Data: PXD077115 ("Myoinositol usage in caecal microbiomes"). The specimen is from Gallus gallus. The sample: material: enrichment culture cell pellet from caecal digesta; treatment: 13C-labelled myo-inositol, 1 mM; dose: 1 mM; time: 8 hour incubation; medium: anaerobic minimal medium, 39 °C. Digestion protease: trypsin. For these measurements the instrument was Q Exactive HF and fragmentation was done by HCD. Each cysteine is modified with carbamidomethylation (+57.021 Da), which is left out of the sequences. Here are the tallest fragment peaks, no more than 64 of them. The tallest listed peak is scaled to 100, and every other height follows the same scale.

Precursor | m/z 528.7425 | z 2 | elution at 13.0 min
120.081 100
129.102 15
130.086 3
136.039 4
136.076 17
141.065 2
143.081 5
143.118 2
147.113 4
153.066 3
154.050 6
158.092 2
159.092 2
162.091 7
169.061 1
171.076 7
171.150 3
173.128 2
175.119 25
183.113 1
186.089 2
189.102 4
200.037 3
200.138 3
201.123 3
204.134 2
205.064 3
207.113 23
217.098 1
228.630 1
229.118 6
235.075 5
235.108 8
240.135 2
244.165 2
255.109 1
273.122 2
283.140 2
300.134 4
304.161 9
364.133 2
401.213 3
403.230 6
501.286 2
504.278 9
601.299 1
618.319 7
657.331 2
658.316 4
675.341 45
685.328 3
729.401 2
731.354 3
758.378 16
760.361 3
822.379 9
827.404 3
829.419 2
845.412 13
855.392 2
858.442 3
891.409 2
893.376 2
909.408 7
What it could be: {"FSM(+15.99)GNTVER": "99%"}
Mods: oxidation on M3 | Explained intensity: 70% | Protein match: glucuronosyltransferase (UGT2A1, A0A8V0XIM9) | Residues: 215-223 | Neutral mass: 1055.470 Da | Stretches of unproven order: none
Ion assignments: {"175.119": "y1", "304.161": "y2", "403.230": "y3", "504.278": "y4", "618.319": "y5", "675.341": "y6", "822.379": "y7", "909.408": "y8", "235.108": "b2", "158.092": "y1-NH3", "601.299": "y5-NH3", "657.331": "y6-H2O", "658.316": "y6-NH3", "758.378": "y7-CH4SO", "845.412": "y8-CH4SO", "217.098": "b2-H2O", "364.133": "b3-H2O", "207.113": "a2", "173.128": "int(TV-CO)", "183.113": "int(TV-H2O)", "201.123": "int(TV)", "205.064": "int(M(+15.99)G)", "229.118": "int(VE)", "235.075": "int(SM(+15.99))", "255.109": "int(GNT-H2O)", "273.122": "int(GNT)", "120.081": "imm. F"}